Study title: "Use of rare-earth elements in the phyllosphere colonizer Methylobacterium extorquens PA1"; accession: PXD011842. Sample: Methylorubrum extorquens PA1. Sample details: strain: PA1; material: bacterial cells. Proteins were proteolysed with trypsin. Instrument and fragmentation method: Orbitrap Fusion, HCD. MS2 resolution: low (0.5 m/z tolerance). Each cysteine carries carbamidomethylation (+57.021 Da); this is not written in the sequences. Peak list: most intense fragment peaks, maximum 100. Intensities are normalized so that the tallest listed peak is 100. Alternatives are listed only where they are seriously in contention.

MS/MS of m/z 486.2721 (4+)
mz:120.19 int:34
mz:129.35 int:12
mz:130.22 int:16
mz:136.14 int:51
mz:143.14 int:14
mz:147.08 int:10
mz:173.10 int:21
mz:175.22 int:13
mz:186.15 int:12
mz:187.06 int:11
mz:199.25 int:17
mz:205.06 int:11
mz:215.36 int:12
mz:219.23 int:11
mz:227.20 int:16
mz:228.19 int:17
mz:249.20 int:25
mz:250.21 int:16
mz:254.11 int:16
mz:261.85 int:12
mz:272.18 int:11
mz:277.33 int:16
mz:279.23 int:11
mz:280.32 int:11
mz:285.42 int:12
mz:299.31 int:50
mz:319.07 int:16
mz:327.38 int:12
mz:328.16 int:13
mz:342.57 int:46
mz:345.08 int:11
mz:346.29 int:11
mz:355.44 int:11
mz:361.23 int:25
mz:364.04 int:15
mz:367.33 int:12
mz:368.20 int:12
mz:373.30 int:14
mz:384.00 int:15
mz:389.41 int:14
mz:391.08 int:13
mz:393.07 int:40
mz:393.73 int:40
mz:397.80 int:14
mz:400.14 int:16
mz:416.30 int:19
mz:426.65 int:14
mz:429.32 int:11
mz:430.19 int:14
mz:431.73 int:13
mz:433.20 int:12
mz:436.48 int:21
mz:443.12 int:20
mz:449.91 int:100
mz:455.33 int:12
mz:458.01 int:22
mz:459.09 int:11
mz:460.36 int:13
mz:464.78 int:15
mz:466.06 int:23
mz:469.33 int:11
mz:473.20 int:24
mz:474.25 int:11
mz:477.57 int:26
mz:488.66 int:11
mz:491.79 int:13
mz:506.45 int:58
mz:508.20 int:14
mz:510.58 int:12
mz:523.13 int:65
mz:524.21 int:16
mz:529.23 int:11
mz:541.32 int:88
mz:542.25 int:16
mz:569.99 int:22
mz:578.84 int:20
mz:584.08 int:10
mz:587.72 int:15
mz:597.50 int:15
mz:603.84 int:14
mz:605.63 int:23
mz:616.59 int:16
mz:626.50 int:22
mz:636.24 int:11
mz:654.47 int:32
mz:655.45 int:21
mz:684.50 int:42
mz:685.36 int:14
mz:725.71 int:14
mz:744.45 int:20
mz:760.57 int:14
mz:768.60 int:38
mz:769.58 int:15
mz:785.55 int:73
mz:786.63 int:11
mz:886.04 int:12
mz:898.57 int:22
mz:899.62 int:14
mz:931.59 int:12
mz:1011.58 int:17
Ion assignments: imm(Y) (136.14), y1+ (175.22), b2+ (254.11), y4++ (299.31), y2+ (361.23), b3+ (367.33), y7++ (449.91), y3+ (460.36), y8++ (506.45), b9++ (523.13), b5+ (541.32), b5+ M+1 (542.25), y4+ (597.50), b6+ (654.47), y5+ (684.50), y5+ M+1 (685.36), b7+ (768.60), b7+ M+1 (769.58), y6+ (785.55), y6+ M+1 (786.63), y7+ (898.57), y7+ M+1 (899.62), b8+ (931.59), y8+ (1011.58)
Peptide call: RPISSLNYLLTSHVWR
Probability: 0.99
Other contenders: nothing close
Modified residues: none
Elemental formula: C89H140N26O23
Error: +0.4 ppm
Intensity explained: 40%
Backbone bonds with an ion: 13 of 15
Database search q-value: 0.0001
Measured neutral mass: 1941.059 Da